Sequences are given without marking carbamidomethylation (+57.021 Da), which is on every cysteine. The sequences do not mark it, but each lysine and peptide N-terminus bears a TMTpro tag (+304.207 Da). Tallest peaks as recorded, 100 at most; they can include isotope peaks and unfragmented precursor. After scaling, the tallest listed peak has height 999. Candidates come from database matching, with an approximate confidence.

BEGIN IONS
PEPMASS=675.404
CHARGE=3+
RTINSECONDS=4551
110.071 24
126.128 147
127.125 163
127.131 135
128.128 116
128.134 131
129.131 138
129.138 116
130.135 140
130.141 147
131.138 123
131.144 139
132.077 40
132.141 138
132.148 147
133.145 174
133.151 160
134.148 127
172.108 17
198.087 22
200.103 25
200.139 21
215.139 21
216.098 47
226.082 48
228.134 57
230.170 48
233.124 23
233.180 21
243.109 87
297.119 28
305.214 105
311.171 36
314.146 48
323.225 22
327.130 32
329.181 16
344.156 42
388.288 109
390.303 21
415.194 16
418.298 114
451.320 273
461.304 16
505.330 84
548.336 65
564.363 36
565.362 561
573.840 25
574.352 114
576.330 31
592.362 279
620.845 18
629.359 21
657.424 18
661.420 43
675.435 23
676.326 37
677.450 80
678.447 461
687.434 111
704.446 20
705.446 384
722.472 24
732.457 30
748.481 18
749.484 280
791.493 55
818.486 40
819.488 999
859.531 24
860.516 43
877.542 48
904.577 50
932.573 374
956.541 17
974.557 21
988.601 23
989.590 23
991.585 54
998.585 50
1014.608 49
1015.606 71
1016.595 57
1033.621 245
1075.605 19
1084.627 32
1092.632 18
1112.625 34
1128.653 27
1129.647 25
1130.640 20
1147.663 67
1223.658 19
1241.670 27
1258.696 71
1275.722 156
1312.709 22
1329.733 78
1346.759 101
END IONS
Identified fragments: 451.320 = y1 +K, 565.362 = y2 +N, 678.447 = y3 +L, 749.484 = y4 +A, 877.542 = y5 +Q, 991.585 = y6 +N, 1092.632 = y7 +T, 418.298 = b1 +L, 505.330 = b2 +S, 592.362 = b3 +S, 705.446 = b4 +L, 819.488 = b5 +N, 932.573 = b6 +L, 1033.621 = b7 +T, 1147.663 = b8 +N, 1275.722 = b9 +Q, 1346.759 = b10 +A, 548.336 = y2-NH3, 661.420 = y3-NH3, 732.457 = y4-NH3, 860.516 = y5-NH3, 974.557 = y6-NH3, 1075.605 = y7-NH3, 574.352 = b3-H2O, 687.434 = b4-H2O, 1015.606 = b7-H2O, 1016.595 = b7-NH3, 1258.696 = b9-NH3, 1329.733 = b10-NH3, 390.303 = a1, 564.363 = a3, 677.450 = a4, 791.493 = a5, 904.577 = a6, 172.108 = int(QA-CO), 198.087 = int(TN-H2O), 200.103 = int(QA), 200.139 = int(LN-CO), 215.139 = int(LT), 216.098 = int(TN), 228.134 = int(LN), 243.109 = int(NQ), 311.171 = int(NLT-H2O), 314.146 = int(NQA), 329.181 = int(NLT), 344.156 = int(TNQ), 415.194 = int(TNQA), 305.214 = intact tag, 126.128 = reporter, 127.125 = reporter, 127.131 = reporter, 128.128 = reporter, 128.134 = reporter, 129.131 = reporter, 129.138 = reporter, 130.135 = reporter, 130.141 = reporter, 131.138 = reporter, 131.144 = reporter, 132.141 = reporter, 132.148 = reporter, 133.145 = reporter, 133.151 = reporter, 134.148 = reporter
First choice: LSSLNLTNQALNK, probability 0.99
PTMs: only the fixed ones
Theoretical neutral mass: 2023.1923 Da
Bond coverage: 12 of 12
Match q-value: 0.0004
Protein: C2 calcium-dependent domain containing 5 (C2cd5, A0ABK0LND7)
Taxon: Rattus norvegicus
Precursor neutral mass: 2023.190 Da

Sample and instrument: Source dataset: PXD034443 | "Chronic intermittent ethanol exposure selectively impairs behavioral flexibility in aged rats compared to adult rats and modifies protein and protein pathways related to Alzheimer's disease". Organism of origin: Rattus norvegicus. Sample conditions: material: hippocampus; time: young adult (8 weeks old at start); tmt mix: ethanol gavage and water gavage rats; fraction: 18. Digestion was done with trypsin. MS/MS acquired on Q Exactive HF.